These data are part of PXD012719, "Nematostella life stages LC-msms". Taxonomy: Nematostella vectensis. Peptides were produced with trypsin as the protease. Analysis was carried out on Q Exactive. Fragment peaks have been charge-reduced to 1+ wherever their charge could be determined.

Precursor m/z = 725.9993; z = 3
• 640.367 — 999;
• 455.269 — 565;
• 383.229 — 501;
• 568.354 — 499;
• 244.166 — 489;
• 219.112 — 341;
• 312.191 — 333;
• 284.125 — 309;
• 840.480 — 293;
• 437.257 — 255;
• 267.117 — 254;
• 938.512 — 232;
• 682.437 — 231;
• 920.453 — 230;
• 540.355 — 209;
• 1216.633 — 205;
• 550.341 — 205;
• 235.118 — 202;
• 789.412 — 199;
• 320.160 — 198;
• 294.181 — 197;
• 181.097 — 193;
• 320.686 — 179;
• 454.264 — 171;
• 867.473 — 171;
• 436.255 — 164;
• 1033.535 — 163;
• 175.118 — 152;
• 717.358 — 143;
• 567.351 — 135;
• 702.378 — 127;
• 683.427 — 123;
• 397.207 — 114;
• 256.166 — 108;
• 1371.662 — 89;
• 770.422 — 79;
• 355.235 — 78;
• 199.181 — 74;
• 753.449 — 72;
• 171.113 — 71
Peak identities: 244.166 [y2], 640.367 [y6], 320.686 [y6^2+], 753.449 [y7], 840.480 [y8], 267.117 [a2], 284.125 [internal PDA], 397.207 [internal LPDA]
First choice: YMSGFGNEFSSESLPDALPK
Confidence in the match: about even
Neutral mass: 2174.976 Da